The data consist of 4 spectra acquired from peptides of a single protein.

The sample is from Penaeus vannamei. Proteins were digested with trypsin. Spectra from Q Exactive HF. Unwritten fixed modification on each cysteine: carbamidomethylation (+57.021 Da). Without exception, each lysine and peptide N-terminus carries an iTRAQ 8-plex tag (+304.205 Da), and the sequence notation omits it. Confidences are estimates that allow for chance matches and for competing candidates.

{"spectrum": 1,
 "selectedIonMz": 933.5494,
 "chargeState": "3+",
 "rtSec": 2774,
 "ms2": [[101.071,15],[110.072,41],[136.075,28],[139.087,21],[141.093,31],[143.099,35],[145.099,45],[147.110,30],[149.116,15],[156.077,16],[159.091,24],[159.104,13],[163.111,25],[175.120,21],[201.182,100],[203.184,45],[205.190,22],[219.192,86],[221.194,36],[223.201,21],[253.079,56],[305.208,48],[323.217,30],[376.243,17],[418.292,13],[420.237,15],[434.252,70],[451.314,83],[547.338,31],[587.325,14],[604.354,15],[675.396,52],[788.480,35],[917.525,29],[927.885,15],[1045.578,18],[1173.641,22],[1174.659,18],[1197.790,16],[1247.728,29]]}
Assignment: EIQIEQQISEVSNLKK
Estimated confidence: near certain
Labelled peaks: 101.07 -> imm Q, 434.25 -> b1, 451.31 -> y1, 547.34 -> b2, 675.40 -> b3, 788.48 -> b4, 917.53 -> b5, 927.89 -> p-NH3^3+, 1045.58 -> b6, 1173.64 -> b7, 1174.66 -> b15^2+, 1197.79 -> y5

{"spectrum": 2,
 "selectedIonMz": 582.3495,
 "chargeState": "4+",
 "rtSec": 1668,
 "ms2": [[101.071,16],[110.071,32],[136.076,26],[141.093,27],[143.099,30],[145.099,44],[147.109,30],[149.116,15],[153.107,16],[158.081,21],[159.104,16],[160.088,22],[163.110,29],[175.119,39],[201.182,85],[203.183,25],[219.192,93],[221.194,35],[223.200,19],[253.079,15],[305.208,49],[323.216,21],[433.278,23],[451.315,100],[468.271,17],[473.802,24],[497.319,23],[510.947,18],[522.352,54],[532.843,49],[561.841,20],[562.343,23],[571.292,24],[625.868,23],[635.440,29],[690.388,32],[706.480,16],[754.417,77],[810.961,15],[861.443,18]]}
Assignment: QKQEQEQIALAK
Estimated confidence: near certain
Labelled peaks: 101.07 -> imm Q, 433.28 -> b1, 451.32 -> y1, 497.32 -> b3^2+, 522.35 -> y2, 561.84 -> b4^2+, 562.34 -> b4^2+ isotope, 625.87 -> b5^2+, 635.44 -> y3, 690.39 -> b6^2+, 706.48 -> y4, 754.42 -> b7^2+, 810.96 -> b8^2+

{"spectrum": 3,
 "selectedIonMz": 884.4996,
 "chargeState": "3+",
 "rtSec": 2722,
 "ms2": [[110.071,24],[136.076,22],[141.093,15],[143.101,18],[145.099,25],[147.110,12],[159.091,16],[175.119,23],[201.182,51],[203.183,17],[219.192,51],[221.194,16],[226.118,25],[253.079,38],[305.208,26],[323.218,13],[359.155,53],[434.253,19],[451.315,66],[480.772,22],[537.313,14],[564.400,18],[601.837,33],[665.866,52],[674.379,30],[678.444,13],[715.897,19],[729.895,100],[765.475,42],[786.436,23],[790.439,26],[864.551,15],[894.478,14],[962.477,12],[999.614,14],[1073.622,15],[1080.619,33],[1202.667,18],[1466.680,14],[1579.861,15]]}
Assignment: EREIQIEQQISEVSNLK
Estimated confidence: near certain
Labelled peaks: 434.25 -> b1, 451.32 -> y1, 480.77 -> b5^2+, 537.31 -> b6^2+, 564.40 -> y2, 601.84 -> b7^2+, 665.87 -> b8^2+, 678.44 -> y3, 729.90 -> b9^2+, 765.48 -> y4, 786.44 -> b10^2+, 864.55 -> y5, 894.48 -> b12^2+, 1073.62 -> b6, 1080.62 -> y7, 1202.67 -> b7

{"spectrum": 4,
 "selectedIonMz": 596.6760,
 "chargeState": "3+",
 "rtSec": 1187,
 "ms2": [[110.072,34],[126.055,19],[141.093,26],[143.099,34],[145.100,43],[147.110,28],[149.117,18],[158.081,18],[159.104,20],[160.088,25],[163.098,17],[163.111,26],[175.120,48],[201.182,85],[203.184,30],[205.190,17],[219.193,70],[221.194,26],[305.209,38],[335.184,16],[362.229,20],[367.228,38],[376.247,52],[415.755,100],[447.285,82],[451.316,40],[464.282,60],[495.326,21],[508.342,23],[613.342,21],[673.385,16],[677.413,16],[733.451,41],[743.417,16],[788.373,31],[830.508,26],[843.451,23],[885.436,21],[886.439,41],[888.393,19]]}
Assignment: AAPESTPPPQGK
Estimated confidence: near certain
Labelled peaks: 367.23 -> y4^2+, 376.25 -> b1, 415.76 -> y5^2+, 447.29 -> b2, 451.32 -> y1, 464.28 -> y6^2+, 508.34 -> y2, 673.39 -> b4, 733.45 -> y4, 830.51 -> y5, 843.45 -> b6-H2O

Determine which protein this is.
Putative ribosome-binding protein 1-like isoform X11 (C7M84_012482, A0A423UA04).

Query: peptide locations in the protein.
QKQEQEQIALAK (39-50), AAPESTPPPQGK (247-258), EREIQIEQQISEVSNLK (651-667), EIQIEQQISEVSNLKK (653-668).

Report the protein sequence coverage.
They account for 42 of the protein's 727 residues (6%).